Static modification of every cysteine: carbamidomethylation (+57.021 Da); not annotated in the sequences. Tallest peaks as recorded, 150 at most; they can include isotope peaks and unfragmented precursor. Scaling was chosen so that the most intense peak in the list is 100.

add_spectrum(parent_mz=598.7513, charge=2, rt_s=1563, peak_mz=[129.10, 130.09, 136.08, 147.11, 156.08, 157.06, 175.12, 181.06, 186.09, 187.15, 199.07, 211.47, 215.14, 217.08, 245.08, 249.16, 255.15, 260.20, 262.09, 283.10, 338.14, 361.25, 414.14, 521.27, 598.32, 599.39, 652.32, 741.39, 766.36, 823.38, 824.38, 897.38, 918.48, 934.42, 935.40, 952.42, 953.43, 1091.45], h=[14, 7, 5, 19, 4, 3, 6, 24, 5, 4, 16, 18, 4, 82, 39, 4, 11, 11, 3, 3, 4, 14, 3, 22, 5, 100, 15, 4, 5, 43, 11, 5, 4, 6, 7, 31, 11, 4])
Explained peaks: a(2) = 217.08, y(7) = 823.38, b(2) = 245.08, y(8) = 952.42, y(4) = 521.27, y(1) = 147.11, y(5) = 652.32, y(3) = 361.25, y(1)-H2O = 129.10, y(2) = 260.20, y(8) isotope = 953.43, y(7) isotope = 824.38, y(1)-NH3 = 130.09, y(8)-NH3 = 935.40, y(8)-H2O = 934.42, y(6) = 766.36, int(TL-CO) = 187.15, int(TL) = 215.14, int(CT) = 262.09
Proposed sequence: DEEGNMCTLK
Match confidence: 0.99
Precursor error: +2.6 ppm | Species: Brucella abortus | Measured neutral mass: 1195.488 Da | Stretches of unproven order: D1-E2

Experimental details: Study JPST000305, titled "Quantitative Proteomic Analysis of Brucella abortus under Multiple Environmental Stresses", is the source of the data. Sample organism: Brucella abortus. Experimental condition: strain: 104-M; material: cells. Protein digestion was performed with trypsin. Which instrument? Q Exactive.